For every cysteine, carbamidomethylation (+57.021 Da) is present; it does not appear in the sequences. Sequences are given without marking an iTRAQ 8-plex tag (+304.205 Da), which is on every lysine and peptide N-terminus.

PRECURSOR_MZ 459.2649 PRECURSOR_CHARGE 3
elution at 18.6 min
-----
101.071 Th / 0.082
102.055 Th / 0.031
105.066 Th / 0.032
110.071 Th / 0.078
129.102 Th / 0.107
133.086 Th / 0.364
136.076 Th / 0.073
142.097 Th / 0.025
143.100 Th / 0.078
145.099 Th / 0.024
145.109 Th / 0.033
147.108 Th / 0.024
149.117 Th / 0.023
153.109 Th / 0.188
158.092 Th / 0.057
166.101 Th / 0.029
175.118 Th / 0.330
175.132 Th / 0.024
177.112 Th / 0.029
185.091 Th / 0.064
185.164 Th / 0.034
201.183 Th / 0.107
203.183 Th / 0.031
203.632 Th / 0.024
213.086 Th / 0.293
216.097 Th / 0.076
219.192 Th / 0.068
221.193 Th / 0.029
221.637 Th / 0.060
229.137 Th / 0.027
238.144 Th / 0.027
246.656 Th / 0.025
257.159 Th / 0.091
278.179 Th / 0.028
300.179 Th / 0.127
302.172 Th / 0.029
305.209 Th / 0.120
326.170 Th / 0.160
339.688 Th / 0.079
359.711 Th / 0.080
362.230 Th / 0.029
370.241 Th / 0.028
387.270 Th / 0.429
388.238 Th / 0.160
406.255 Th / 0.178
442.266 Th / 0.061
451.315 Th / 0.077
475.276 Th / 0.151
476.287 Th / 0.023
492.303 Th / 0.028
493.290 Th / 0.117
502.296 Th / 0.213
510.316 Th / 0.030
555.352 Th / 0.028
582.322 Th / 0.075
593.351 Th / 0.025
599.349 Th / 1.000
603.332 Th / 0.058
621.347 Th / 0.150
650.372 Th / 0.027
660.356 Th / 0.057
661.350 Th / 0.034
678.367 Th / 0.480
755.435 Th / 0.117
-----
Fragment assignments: y5 at 599.349; b4 at 678.367; y3 at 387.270; y1 at 175.118; int(PD) at 213.086; y4 at 502.296; b1 at 406.255; int(PDL) at 326.170; b2-H2O at 475.276; b3 at 621.347; y5^2 at 300.179; cleaved tag at 305.209; b2 at 493.290; y7 at 755.435; y2-NH3 at 257.159; immonium Q at 101.071; int(SQ) at 216.097; y5-NH3 at 582.322; int(PD-CO) at 185.091; b3-H2O at 603.332; y1-NH3 at 158.092; b4-H2O at 660.356; b4-NH3 at 661.350; y3-NH3 at 370.241; a4 at 650.372; a3 at 593.351
Proposed sequence: TSQGVPDLVR
Conf.: 0.99
Runners-up: nothing close
Mods: only the fixed ones; Formula: C52[13C]7H102N17[15N]O19; Theoretical neutral mass: 1374.7774 Da; Error: -3.3 ppm; Matched intensity: 67%; Cleavages seen: 8 of 9; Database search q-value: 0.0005

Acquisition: Enzyme: trypsin. Measurements were performed with Q Exactive as the instrument.